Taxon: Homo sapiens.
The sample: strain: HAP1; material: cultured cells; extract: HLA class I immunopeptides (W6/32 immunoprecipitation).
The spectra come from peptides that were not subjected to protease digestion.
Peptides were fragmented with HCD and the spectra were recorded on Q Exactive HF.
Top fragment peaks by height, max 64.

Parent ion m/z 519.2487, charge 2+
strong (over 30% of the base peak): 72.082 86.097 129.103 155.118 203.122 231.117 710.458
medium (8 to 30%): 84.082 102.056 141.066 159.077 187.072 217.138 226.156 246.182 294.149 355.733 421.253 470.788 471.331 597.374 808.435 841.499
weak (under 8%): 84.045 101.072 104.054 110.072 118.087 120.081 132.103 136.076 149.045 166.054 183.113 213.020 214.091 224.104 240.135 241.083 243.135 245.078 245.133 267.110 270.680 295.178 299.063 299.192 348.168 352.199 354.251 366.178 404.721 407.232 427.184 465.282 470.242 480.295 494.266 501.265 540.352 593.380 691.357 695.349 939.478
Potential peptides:
1. GEEDLSIKM[Oxidation] (90%)
Modifications: oxidation on M9
Calculated mass: 1036.4747 Da
Protein match: [Pyruvate dehydrogenase (acetyl-transferring)] kinase isozyme 2, mitochondrial (PDK2, Q15119)
Location: 280-288
Species: Homo sapiens
Measured neutral mass: 1036.483 Da
Peak identities:
imm L/I 86.10
a2 159.08
b2 187.07
y2 294.15
imm E 102.06
imm K-NH3 84.08
imm M 104.05
imm E-H2O 84.05
y4 494.27
y1 166.05
y3 407.23